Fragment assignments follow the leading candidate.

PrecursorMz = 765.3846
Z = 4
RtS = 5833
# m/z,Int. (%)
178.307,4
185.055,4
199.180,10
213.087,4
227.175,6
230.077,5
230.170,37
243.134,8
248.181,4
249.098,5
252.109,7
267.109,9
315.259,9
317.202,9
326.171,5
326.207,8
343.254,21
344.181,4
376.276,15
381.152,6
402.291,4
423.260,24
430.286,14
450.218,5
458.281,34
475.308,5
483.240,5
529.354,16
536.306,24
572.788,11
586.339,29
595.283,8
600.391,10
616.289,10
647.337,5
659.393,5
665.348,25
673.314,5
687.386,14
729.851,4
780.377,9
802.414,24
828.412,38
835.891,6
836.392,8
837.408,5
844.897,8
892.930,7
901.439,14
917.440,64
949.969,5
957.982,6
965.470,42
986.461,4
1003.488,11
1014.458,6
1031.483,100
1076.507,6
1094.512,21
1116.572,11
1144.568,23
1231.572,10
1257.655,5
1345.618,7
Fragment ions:
  199.180 internal-II-CO
  227.175 internal-II
  230.077 internal-DN
  230.170 whole tag
  243.134 internal-IE
  249.098 internal-HE-H2O
  252.109 internal-NH
  267.109 internal-HE
  315.259 a1
  326.171 internal-IET-H2O
  343.254 b1
  344.181 internal-IET
  376.276 y1
  381.152 internal-NHE
  430.286 a2
  458.281 b2
  483.240 y5++
  536.306 y2
  586.339 b3
  616.289 y7++
  647.337 y3-H2O
  659.393 a4
  665.348 y3
  673.314 y8++
  687.386 b4
  729.851 y9++
  780.377 y10++
  802.414 b5
  828.412 y4
  835.891 y11-H2O++
  836.392 y11-NH3++
  844.897 y11++
  892.930 y12-NH3++
  901.439 y12++
  917.440 b6
  957.982 y13++
  965.470 y5
  1003.488 a7
  1014.458 b7-NH3
  1031.483 b7
  1076.507 y6-H2O
  1094.512 y6
  1116.572 a8
  1144.568 b8
  1231.572 y7
  1257.655 b9
  1345.618 y8
Best candidate: (+229.16)-IDQTDDNIIIETLNHEHYEC(+57.02)K(+229.16) - confident
Modifications: a TMT 6/10/11-plex tag on the N-terminus, carbamidomethylation on C20 and a TMT 6/10/11-plex tag on K21
Monoisotopic mass: 3057.5119 Da
Mass error: -0.9 ppm
Share of listed intensity explained: 85%
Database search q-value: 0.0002
From protein: Amine oxidase [flavin-containing] A (Maoa, Q64133)
Location: 247-267
Organism: Mus musculus
Specificity: one end was not made by the enzyme
Residues the ladder does not order: none

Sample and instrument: The specimen is from Mus musculus. Sample details: material: jejunal tissue. The sample was digested using trypsin. Spectra were acquired by HCD fragmentation; the instrument was Orbitrap Fusion Lumos.